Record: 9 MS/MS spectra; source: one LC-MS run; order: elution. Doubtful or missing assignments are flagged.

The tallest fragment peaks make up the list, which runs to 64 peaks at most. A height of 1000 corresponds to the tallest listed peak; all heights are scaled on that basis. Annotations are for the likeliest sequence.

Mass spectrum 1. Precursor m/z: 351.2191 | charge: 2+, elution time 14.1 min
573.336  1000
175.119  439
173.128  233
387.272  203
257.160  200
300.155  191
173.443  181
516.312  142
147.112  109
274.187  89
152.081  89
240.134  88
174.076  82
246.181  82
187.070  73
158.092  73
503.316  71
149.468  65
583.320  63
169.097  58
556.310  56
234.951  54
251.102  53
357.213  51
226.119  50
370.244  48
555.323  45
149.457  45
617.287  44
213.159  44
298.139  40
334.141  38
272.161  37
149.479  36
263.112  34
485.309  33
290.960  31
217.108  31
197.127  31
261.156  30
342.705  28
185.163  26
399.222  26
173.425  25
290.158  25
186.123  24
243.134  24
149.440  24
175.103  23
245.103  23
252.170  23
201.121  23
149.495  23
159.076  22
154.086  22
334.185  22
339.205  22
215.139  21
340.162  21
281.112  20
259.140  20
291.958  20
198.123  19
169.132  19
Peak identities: none
Proposed peptides: no reliable match

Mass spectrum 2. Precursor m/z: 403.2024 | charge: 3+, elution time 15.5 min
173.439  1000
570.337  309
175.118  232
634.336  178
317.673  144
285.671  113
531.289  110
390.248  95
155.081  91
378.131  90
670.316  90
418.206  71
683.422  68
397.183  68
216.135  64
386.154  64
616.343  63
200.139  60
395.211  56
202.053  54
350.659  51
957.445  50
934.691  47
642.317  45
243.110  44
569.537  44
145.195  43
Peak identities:
* 175.118 = y1 +R
* 390.248 = y3 +SK
* 634.336 = y5 +PM(ox)
* 317.673 = y5++
* 570.337 = y5-CH4SO
* 285.671 = y5-CH4SO++
* 683.422 = y6-CH4SO
* 155.081 = b2-CH4SO
* 397.183 = b4-CH4SO
Proposed peptides: {"AM(ox)QNIPM(ox)SKR": "65%"}

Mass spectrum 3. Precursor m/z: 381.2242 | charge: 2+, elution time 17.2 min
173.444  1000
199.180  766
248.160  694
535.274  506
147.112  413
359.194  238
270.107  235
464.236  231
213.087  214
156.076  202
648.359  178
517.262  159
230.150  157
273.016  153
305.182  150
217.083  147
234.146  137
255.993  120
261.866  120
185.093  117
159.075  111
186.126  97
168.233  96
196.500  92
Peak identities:
* 147.112 = y1 +K
* 248.160 = y2 +T
* 464.236 = y4 +SE
* 535.274 = y5 +A
* 648.359 = y6 +I
* 230.150 = y2-H2O
* 359.194 = y3-H2O
* 517.262 = y5-H2O
* 199.180 = a2
* 217.083 = int(SE)
Proposed peptides: {"LIASETK": "95%"}

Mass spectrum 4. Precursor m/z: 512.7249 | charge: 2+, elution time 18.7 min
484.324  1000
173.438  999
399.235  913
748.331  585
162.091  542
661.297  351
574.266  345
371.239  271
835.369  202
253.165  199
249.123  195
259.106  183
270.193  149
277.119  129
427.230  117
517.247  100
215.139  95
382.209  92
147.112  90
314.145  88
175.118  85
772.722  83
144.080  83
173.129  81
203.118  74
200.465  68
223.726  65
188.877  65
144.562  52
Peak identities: none
Proposed peptides: unidentified

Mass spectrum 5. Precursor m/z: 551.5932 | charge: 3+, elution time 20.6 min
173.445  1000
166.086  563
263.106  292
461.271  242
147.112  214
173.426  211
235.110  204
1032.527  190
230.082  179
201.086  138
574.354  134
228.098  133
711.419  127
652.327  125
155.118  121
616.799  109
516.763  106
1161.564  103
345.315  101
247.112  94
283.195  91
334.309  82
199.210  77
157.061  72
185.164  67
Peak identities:
* 147.112 = y1 +K
* 461.271 = y4 +SNI
* 574.354 = y5 +L
* 711.419 = y6 +H
* 616.799 = y11++
* 247.112 = b2 +VM(ox)
Proposed peptides: {"VM(ox)SSSEAM(ox)SHLSNIK": "90%"}

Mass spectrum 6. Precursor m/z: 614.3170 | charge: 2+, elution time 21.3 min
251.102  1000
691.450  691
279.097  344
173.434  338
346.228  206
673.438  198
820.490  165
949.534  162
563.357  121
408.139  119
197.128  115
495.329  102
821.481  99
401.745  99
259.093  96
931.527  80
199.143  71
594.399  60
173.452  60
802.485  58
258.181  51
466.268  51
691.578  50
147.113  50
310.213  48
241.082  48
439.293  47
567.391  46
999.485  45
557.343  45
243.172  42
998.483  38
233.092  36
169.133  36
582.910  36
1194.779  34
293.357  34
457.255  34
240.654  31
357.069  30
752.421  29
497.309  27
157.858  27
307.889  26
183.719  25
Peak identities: none
Proposed peptides: none found

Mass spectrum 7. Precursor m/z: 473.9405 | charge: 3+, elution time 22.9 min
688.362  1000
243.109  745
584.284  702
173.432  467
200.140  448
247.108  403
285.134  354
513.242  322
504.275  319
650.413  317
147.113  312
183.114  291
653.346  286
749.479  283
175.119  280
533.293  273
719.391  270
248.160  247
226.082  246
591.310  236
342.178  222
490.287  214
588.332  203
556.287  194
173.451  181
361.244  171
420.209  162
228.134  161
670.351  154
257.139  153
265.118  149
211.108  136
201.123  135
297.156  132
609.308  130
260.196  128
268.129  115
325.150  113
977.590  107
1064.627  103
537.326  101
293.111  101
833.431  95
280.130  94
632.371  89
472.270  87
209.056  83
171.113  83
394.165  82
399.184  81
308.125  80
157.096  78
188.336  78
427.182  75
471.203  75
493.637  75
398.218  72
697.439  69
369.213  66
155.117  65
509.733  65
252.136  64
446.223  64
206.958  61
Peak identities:
* 147.113 = y1 +K
* 537.326 = y4 +RPH
* 650.413 = y5 +I
* 749.479 = y6 +V
* 977.590 = y8 +DI
* 1064.627 = y9 +S
* 228.134 = b2 +NL
* 588.332 = y10-NH3++
* 211.108 = b2-NH3
* 200.140 = a2
Proposed peptides: {"NLQSDIVIRPHK": "95%"}

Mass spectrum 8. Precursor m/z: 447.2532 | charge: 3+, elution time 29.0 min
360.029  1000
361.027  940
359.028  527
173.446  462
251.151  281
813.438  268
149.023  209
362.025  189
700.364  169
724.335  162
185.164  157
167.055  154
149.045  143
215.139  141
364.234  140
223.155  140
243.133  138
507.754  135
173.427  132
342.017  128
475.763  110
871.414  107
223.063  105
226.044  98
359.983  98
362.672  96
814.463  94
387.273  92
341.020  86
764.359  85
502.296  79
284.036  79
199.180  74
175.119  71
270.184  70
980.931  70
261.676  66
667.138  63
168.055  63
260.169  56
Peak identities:
* 175.119 = y1 +R
* 387.273 = y3 +LV
* 502.296 = y4 +D
* 764.359 = y6 +M(ox)D
* 507.754 = y8++ +HL
* 700.364 = y6-CH4SO
* 185.164 = a2
Proposed peptides: {"VLLHLM(ox)DDLVR": "70%"}

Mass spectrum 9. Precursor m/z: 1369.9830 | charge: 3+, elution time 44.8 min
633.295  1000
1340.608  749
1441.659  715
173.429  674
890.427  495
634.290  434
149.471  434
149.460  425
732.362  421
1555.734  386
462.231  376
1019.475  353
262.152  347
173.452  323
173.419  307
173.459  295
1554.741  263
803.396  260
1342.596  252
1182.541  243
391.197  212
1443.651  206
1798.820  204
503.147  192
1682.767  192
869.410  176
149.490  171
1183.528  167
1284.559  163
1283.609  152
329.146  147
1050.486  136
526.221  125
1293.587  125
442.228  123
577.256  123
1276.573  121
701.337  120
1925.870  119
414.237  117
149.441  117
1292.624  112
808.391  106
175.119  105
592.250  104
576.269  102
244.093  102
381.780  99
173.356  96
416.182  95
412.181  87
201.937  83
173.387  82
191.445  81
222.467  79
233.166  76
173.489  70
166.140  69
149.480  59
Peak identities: none
Proposed peptides: unidentified

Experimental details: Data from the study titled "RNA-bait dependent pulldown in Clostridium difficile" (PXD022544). Sample source (organism): Clostridioides difficile 630. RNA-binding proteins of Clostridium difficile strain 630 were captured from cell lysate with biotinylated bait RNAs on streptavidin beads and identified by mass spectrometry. Bait RNAs coupled to adaptor-biotin streptavidin Dynabeads M-270; lysate applied, washed, eluted with LDS sample buffer; LC-MS/MS on Orbitrap Fusion. Sample conditions: strain: 630; material: cell lysate; extract: RNA-bait pull-down eluate (streptavidin beads). Protease for the digest: trypsin. The instrument was Orbitrap Fusion, and the fragmentation method was HCD.